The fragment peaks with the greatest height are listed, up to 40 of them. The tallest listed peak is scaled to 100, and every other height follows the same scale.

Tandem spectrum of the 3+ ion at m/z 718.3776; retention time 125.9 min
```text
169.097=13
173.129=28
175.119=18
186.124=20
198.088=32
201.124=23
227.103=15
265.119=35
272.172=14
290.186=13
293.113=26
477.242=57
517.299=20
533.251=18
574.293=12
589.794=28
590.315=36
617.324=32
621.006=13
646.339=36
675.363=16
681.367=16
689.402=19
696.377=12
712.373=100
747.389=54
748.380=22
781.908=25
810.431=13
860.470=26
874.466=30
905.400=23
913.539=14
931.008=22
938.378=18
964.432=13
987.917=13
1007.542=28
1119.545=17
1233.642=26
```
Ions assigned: 517.299 y4; 646.339 y5 +E; 747.389 y6 +T; 860.470 y7 +I; 1007.542 y8 +F; 1233.642 y10 +PE; 617.324 y10++; 681.367 y11++ +K; 781.908 y13++ +SN; 874.466 y14++ +K[Carbamidomethyl]; 931.008 y15++ +L; 621.006 y15+++; 675.363 y16+++ +Y; 293.113 b2 +EY; 574.293 b4-NH3; 265.119 a2; 712.373 prec-H2O+++; 227.103 int(PE)
Likeliest peptide: EYLK[Carbamidomethyl]SNKPEFITEIQEK
Assignment confidence: moderate
Competing matches: n/a

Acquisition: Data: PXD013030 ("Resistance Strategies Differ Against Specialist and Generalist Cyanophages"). Sample details: organism: Synechococcus; treatment: cyanophage infection. Digest: trypsin. Note that the data were acquired on Q Exactive with HCD fragmentation.